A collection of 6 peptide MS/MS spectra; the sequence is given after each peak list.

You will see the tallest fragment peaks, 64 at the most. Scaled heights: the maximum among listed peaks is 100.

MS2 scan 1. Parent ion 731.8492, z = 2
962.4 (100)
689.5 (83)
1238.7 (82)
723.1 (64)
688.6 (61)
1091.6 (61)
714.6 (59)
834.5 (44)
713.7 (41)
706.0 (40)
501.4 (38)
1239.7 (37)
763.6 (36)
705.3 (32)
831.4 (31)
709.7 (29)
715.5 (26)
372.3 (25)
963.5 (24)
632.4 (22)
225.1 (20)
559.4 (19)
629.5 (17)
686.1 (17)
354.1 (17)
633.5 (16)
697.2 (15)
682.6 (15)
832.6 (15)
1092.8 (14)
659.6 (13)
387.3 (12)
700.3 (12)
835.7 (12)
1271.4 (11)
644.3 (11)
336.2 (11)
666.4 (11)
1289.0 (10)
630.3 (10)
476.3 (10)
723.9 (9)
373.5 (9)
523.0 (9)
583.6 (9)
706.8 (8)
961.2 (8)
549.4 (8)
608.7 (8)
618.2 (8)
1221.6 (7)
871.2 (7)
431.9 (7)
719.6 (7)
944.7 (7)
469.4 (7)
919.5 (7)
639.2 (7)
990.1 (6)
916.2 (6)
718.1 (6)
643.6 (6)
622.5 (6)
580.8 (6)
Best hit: SHFEQAMMNVIR (confidence 0.99)
Marked peaks:
225.1	b2
354.1	b3-H2O
372.3	b3
387.3	y3
501.4	y4 or b4
629.5	b5
632.4	y5
688.6	y11^2
700.3	b6
723.1	precursor-H2O^2
763.6	y6
831.4	b7
832.6	b7+i
834.5	y7
962.4	y8 or b8
1091.6	y9
1092.8	y9+i
1221.6	y10-NH3
1238.7	y10
1239.7	y10+i

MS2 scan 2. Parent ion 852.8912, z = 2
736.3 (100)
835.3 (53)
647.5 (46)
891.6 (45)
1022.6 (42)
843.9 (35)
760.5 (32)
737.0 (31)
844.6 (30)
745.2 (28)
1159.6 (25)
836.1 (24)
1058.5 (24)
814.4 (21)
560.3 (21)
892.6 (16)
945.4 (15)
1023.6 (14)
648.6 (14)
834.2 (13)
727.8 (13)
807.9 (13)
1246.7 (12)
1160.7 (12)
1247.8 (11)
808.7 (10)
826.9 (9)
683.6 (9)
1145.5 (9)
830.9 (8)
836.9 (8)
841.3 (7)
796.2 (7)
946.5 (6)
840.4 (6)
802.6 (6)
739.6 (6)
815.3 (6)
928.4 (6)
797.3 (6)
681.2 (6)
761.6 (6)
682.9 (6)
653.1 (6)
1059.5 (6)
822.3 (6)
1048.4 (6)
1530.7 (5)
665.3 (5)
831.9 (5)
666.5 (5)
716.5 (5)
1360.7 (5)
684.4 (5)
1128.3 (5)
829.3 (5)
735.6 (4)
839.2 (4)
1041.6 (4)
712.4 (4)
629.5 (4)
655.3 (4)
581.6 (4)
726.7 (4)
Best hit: TDQNSHMMLSGNLTR (confidence 0.99)
Marked peaks:
560.3	y5
647.5	y6
648.6	y6+i
655.3	a6
665.3	b6-H2O
745.2	y13^2
760.5	y7
761.6	y7+i
802.6	y14^2
814.4	b7
815.3	b7+i
843.9	precursor-H2O^2
891.6	y8
892.6	y8+i
928.4	b8-NH3
945.4	b8
946.5	b8+i
1022.6	y9
1023.6	y9+i
1041.6	b9-NH3
1058.5	b9
1059.5	b9+i
1145.5	b10
1159.6	y10
1160.7	y10+i
1246.7	y11
1247.8	y11+i
1360.7	y12
1530.7	b14

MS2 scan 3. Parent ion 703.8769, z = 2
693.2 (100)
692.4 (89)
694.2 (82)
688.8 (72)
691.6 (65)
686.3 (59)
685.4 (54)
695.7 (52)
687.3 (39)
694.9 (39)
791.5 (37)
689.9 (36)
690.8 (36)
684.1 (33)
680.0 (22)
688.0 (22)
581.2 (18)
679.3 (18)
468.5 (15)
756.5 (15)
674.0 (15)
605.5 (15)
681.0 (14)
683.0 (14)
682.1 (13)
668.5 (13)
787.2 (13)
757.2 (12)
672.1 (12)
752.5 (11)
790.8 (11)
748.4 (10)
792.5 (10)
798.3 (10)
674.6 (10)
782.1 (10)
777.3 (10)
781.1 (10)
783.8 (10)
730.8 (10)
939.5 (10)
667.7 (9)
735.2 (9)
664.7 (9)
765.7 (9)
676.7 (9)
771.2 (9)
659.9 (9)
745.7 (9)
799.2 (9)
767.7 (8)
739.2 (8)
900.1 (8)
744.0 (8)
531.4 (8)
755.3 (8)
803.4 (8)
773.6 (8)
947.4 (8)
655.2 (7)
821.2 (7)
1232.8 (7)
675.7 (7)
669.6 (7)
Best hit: VFVNGVWHGVHR (confidence 0.90)
Marked peaks:
468.5	y4
531.4	y9^2
581.2	y10^2
605.5	y5
694.9	precursor-H2O^2
773.6	y6-H2O
791.5	y6
792.5	y6+i
939.5	b8
947.4	y8
1232.8	b11

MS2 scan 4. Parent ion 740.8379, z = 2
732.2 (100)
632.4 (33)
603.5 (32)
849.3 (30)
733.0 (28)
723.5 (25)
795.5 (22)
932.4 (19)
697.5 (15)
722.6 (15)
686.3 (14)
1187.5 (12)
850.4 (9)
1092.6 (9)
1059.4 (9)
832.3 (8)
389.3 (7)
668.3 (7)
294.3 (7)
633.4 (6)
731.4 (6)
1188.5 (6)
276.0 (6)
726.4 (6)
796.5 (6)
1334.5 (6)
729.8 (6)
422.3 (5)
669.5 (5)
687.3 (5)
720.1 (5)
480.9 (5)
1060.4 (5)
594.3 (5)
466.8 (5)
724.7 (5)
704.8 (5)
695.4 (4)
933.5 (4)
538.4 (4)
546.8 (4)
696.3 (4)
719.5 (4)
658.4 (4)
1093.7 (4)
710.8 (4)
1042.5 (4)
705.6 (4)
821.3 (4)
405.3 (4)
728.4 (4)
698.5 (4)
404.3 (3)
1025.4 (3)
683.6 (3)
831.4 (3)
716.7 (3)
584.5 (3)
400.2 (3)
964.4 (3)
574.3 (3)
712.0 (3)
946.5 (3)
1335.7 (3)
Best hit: C[+57.0215]DIC[+57.0215]HYPIQFK (confidence 0.99)
Marked peaks:
276.0	b2
294.3	y2
389.3	b3
404.3	y3-H2O
422.3	y3
466.8	y7^2
546.8	y8^2
603.5	y9^2
632.4	y5
633.4	y5+i
668.3	b5-H2O
686.3	b5
687.3	b5+i
732.2	precursor-H2O^2
795.5	y6
796.5	y6+i
821.3	a6
831.4	b6-H2O
849.3	b6
850.4	b6+i
932.4	y7
933.5	y7+i
946.5	b7
1059.4	b8
1060.4	b8+i
1092.6	y8
1093.7	y8+i
1187.5	b9
1334.5	b10

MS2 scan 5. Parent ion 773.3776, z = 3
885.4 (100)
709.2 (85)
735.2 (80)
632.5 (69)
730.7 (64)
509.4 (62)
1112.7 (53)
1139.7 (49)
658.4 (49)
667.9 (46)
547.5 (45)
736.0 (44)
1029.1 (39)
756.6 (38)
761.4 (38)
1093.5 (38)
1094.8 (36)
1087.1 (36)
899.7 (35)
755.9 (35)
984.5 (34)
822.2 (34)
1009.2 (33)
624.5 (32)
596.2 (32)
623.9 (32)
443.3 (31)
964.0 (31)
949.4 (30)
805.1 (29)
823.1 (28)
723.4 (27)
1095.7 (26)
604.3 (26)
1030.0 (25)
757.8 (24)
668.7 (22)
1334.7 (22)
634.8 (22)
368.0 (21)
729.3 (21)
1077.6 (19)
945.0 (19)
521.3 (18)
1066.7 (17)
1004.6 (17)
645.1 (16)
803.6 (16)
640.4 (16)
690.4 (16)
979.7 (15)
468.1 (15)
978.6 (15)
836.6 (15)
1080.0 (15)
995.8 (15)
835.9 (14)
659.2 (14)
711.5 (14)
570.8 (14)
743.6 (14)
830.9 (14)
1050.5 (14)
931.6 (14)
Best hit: DGRPVYFEELGAVNLHEMNK (confidence 0.99)
Marked peaks:
443.3	y7^2
521.3	y4
547.5	b9^2
604.3	b10^2 or y11-H2O^2
632.5	b11^2
658.4	y5
659.2	y5+i
667.9	b12^2
735.2	y19^3
830.9	b15^2
885.4	y7
899.7	b16^2
964.0	b17^2
984.5	y8
995.8	y17^2
1077.6	b19-H2O^2
1093.5	b9
1112.7	y10
1334.7	b12

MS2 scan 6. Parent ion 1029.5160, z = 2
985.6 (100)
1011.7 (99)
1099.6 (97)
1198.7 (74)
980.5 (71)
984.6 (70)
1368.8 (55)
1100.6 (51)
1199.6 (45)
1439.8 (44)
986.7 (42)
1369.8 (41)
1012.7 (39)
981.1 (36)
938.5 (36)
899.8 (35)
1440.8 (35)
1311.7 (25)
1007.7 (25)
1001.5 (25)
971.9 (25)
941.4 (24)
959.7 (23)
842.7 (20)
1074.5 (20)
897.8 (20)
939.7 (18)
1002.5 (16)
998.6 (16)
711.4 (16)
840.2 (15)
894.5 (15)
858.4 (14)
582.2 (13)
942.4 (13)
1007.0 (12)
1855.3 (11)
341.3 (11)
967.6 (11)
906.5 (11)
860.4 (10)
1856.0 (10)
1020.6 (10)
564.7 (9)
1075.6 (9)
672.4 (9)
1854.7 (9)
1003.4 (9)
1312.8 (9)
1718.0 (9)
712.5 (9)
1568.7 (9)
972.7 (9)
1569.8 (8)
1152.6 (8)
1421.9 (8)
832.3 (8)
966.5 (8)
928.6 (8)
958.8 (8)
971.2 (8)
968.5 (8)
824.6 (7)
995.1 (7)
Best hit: FLTQEAGLVDSWEQLHGK (confidence 0.99)
Marked peaks:
341.3	y3
672.4	b6-H2O
711.4	y6
712.5	y6+i
840.2	y15-H2O^2
899.8	y16^2
959.7	b9
966.5	y8-H2O
967.6	y8-NH3
968.5	y8-NH3+i
984.6	y8
1020.6	precursor-H2O^2
1074.5	b10
1075.6	b10+i
1099.6	y9
1100.6	y9+i
1198.7	y10
1199.6	y10+i
1311.7	y11
1312.8	y11+i
1368.8	y12
1369.8	y12+i
1439.8	y13
1440.8	y13+i
1568.7	y14
1569.8	y14+i
1718.0	b15

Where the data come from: Derived from Saccharomyces cerevisiae. The sample was digested using trypsin. Instrument | LTQ Orbitrap. Expect fragment mass errors of up to 0.5 m/z.